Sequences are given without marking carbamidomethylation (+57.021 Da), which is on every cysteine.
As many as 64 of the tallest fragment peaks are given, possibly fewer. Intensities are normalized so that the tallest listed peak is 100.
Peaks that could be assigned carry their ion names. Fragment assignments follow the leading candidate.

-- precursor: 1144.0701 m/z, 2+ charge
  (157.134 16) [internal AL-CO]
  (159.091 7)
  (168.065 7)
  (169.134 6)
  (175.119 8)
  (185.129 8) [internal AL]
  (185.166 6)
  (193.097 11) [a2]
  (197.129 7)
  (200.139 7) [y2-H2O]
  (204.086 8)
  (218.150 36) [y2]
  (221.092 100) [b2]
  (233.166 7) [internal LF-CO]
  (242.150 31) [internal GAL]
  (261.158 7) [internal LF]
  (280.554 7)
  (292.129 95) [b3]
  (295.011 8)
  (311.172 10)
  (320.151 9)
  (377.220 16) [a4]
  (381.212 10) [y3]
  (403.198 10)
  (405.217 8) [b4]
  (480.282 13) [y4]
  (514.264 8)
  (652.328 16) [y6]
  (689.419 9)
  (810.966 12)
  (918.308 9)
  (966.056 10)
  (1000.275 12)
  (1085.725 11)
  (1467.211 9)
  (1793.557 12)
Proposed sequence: YGALFDSLGVDVNNGLGDVYAK (90%)
PTMs: none
Elemental formula: C103H155N25O34
Monoisotopic mass: 2286.1168 Da
Backbone bonds with an ion: 7 of 21
Observed mass: 2286.126 Da
Order not shown by the fragments: Y1-G2, F5-L16, G17-D18, A21-K22

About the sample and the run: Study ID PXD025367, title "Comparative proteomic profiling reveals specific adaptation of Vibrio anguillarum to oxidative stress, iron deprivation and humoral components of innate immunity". The sample comes from Vibrio anguillarum. Protein cleavage by trypsin. Instrument: Q Exactive (fragmentation by HCD).